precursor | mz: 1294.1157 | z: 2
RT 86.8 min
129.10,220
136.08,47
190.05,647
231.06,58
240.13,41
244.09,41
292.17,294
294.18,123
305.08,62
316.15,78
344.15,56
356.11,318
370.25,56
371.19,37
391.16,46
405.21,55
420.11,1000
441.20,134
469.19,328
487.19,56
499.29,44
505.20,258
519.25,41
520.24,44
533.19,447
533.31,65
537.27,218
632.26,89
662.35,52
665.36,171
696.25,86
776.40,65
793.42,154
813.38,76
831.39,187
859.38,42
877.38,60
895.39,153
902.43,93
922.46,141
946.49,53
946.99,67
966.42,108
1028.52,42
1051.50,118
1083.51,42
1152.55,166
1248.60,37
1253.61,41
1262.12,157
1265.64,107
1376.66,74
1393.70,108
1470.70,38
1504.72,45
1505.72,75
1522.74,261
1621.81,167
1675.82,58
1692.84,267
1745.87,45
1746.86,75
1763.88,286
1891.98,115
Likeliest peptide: [+42.0106]-M[+15.9949]DDIYKAAVEQLTEEQKNEFK
Estimated confidence: very strong, 99%
Other possibilities: n/a
Calculated mass: 2586.2159 Da
Intensity explained: 91%
Backbone bonds with an ion: 18 of 20
Protein match: Troponin C, slow skeletal and cardiac muscles (TNNC1, P63316)
Residues the ladder does not order: N18-E19, F20-K21
Peak assignments: b3 at 420.11, b1 at 190.05, b4 at 533.19, b4-CH4SO at 469.19, b3-CH4SO at 356.11, int YK at 292.17, y15 at 1763.88, y14 at 1692.84, y12 at 1522.74, a4 at 505.20, y1-H2O at 129.10, y4 at 537.27, b7-CH4SO at 831.39, y5 at 665.36, y13 at 1621.81, y9 at 1152.55, precursor-CH4SO(2+) at 1262.12, y6 at 793.42, b7 at 895.39, y7 at 922.46, y2 at 294.18, y8 at 1051.50, y16 at 1891.98, y11 at 1393.70, b8 at 966.42, y10 at 1265.64, b8-CH4SO at 902.43, b5-CH4SO at 632.26, b5 at 696.25, y12-NH3 at 1505.72, y15-NH3 at 1746.86, y11-NH3 at 1376.66, y16(2+) iso1 at 946.99, y6-NH3 at 776.40, b2 at 305.08, b7-H2O at 877.38, y14-NH3 at 1675.82, int DD at 231.06, int DDI at 344.15, int KAAV at 370.25, y3-H2O at 405.21, y16(2+) at 946.49, immonium Y at 136.08, int NEF at 391.16, y12-H2O at 1504.72, y15-H2O at 1745.87, y4-NH3 at 520.24, y4-H2O at 519.25, int NE at 244.09, int EQL at 371.19, y10-NH3 at 1248.60

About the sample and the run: Sample: Homo sapiens. Sample details: clinical group: histologically normal; time: fetal; material: heart; extract: basic reversed-phase peptide fractionation; method: basic reversed-phase fractionation, LTQ Orbitrap Elite; fraction: 06. Enzyme used for proteolysis: trypsin. Fragmentation mode: HCD.